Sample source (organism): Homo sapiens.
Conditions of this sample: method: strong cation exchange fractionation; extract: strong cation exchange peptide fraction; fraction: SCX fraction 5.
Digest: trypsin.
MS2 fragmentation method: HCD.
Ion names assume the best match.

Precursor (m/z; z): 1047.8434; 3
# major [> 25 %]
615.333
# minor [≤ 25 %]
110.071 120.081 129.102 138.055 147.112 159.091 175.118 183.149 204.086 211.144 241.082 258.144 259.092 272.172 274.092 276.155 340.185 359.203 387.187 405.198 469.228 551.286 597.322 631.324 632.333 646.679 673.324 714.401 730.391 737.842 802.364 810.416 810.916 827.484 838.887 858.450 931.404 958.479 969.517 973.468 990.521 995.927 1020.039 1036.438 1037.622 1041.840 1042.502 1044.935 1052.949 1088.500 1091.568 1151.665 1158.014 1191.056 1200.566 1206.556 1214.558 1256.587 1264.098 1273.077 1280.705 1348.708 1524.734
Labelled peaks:
y1 +K: 147.112
y2 +E: 276.155
y3 +E: 405.198
y5 +PL: 615.333
y6 +V: 714.401
y7 +L: 827.484
y9 +PL: 1037.622
y10 +N: 1151.665
y11 +E: 1280.705
y20²⁺: 1206.556
b5: 631.324
b6 +V: 730.391
b7 +Q: 858.450
b8 +D: 973.468
b9 +D: 1088.500
b11²⁺ +KE: 673.324
b12²⁺ +E: 737.842
b13²⁺ +E: 802.364
b15²⁺ +EE: 931.404
b16²⁺ +E: 995.927
b17²⁺ +N: 1052.949
b19²⁺ +PL: 1158.014
b20²⁺ +L: 1214.558
b21²⁺ +V: 1264.098
y1-H2O: 129.102
y2-H2O: 258.144
y3-H2O: 387.187
y5-H2O: 597.322
precursor-H2O³⁺: 1041.840
internal-PL-CO: 183.149
internal-PL: 211.144
internal-EE-H2O: 241.082
internal-EE: 259.092
internal-PLE: 340.185
internal-PLEE: 469.228
Candidate peptides: {"MRLTEVQDDKEEEEEENPLLVPLEEK": "secure"}
Elemental formula: C133H217N33O52S
Precursor error: +0.4 ppm
Cleavages seen: 17 of 25
Protein: pre-rRNA 2'-O-ribose RNA methyltransferase FTSJ3 (FTSJ3, Q8IY81)
Species: Homo sapiens
Precursor neutral mass: 3140.508 Da
Order taken from the database: M1-E5, K10-E11, P18-L19, P22-L23